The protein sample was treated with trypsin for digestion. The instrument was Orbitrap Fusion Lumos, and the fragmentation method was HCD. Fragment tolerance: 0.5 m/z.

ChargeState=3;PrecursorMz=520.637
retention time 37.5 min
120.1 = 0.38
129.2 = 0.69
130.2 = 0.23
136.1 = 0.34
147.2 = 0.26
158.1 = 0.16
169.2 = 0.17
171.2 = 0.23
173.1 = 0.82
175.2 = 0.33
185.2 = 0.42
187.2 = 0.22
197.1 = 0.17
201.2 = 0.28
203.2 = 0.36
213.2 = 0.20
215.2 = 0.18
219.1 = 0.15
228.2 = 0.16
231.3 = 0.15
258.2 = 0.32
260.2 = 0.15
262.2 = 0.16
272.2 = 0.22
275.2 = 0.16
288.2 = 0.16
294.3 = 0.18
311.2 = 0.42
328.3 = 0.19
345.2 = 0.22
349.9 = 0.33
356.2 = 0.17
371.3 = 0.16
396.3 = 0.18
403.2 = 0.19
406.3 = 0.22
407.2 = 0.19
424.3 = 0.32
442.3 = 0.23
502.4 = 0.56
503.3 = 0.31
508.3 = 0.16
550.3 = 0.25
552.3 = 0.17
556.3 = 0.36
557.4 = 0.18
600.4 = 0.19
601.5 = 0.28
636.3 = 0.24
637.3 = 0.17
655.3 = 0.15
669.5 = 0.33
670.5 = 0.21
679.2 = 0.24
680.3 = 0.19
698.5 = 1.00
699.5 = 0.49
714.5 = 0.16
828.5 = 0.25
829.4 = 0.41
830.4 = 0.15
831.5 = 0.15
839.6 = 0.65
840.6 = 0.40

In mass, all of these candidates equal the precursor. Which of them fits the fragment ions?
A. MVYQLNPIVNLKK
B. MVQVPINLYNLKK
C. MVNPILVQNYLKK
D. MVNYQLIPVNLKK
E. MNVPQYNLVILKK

Candidate D: MVNYQLIPVNLKK. Matched b and y ions by option: 7 for A, 7 for B, 7 for C, 12 for D and 6 for E.

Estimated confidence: 99%
Matched peaks:
ion	m/z
y1	147.2
y2	275.2
y4	502.4
y5	601.5
y6	698.5
y6^2	349.9
b2	231.3
b3	345.2
b4	508.3
b5	636.3
y1-H2O	129.2
y3-NH3	371.3
b2-H2O	213.2
b3-NH3	328.3
a2	203.2
y7^2 or y10^3	406.3
Imm-Y	136.1
y6+i	699.5